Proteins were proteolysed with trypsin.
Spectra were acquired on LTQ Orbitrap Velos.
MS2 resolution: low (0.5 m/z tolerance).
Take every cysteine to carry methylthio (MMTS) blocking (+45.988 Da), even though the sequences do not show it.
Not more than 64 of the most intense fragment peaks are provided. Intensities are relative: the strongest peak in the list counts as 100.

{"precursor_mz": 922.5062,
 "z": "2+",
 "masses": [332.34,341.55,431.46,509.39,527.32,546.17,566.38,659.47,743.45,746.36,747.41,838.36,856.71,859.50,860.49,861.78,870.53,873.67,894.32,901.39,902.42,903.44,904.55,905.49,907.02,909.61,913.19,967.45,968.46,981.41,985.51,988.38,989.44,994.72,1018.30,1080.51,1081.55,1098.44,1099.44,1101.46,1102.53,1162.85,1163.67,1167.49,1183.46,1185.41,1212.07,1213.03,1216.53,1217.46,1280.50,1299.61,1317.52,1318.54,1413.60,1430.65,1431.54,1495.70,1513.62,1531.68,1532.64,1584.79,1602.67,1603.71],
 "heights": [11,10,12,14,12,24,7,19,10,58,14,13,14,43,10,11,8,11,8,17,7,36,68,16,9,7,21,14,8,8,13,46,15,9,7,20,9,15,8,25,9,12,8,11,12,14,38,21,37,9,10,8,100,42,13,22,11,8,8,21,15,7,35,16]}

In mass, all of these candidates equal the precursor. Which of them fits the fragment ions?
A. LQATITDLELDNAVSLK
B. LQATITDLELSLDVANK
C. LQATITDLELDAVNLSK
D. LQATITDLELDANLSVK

Answer: B

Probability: 0.99
Peak labels: 527.32 b5; 546.17 y5; 659.47 y12++; 746.36 y7; 747.41 y7 iso1; 838.36 b8-H2O; 859.50 y8; 860.49 y8 iso1; 913.19 parent-H2O++; 967.45 b9-H2O; 985.51 b9; 988.38 y9; 989.44 y9 iso1; 1080.51 b10-H2O; 1081.55 b10-H2O iso1; 1098.44 b10; 1099.44 b10 iso1; 1101.46 y10; 1102.53 y10 iso1; 1167.49 b11-H2O; 1185.41 b11; 1216.53 y11; 1217.46 y11 iso1; 1280.50 b12-H2O; 1299.61 y12-H2O; 1317.52 y12; 1318.54 y12 iso1; 1413.60 b13; 1430.65 y13; 1431.54 y13 iso1; 1495.70 b14-NH3; 1513.62 y14-H2O; 1531.68 y14; 1532.64 y14 iso1; 1584.79 y15-H2O; 1602.67 y15; 1603.71 y15 iso1